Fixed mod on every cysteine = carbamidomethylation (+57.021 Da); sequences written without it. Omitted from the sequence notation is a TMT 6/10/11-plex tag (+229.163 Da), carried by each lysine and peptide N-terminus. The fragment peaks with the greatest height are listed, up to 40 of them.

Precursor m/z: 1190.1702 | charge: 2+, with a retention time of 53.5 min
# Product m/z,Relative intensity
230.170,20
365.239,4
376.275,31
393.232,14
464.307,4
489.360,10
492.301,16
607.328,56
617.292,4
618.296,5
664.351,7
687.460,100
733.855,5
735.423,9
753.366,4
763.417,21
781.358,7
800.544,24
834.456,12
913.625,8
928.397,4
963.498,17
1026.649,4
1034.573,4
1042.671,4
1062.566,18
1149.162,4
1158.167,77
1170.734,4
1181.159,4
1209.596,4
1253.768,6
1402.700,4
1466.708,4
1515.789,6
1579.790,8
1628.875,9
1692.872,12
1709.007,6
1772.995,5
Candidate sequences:
  YVDGVAEVM[Oxidation]QEILPTLK (99%)
Mods: oxidation on M9 | Precursor mass error: +3.6 ppm | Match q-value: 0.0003 | Order not fixed by the main ion series: P14-T15
Ions assigned: 230.17 [cleaved tag], 365.24 [a1], 376.28 [y1], 393.23 [b1], 464.31 [a2], 489.36 [y2], 492.30 [b2], 607.33 [b3], 664.35 [b4], 687.46 [y4], 735.42 [a5], 763.42 [b5], 800.54 [y5], 834.46 [b6], 913.63 [y6], 963.50 [b7], 1034.57 [a8], 1042.67 [y7], 1062.57 [b8], 1158.17 [precursor-CH4SO++], 1170.73 [y8], 1181.16 [precursor-H2O++], 1209.60 [b9], 1253.77 [y9-CH4SO], 1402.70 [b11-CH4SO], 1466.71 [b11], 1515.79 [b12-CH4SO], 1579.79 [b12], 1628.88 [b13-CH4SO], 1692.87 [b13], 1709.01 [y14-CH4SO], 1773.00 [y14]

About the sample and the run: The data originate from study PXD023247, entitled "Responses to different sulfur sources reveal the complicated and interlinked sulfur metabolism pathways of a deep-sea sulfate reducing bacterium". Biological source: Oceanidesulfovibrio marinus. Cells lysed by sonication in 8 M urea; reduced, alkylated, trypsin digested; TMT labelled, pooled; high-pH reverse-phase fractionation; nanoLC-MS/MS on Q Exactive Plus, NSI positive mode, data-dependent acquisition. Recorded for this sample: run type: fraction series; strain: CS1; material: cells. Proteins were proteolysed with trypsin. The fragmentation method was HCD, and the measurements were made on Q Exactive Plus.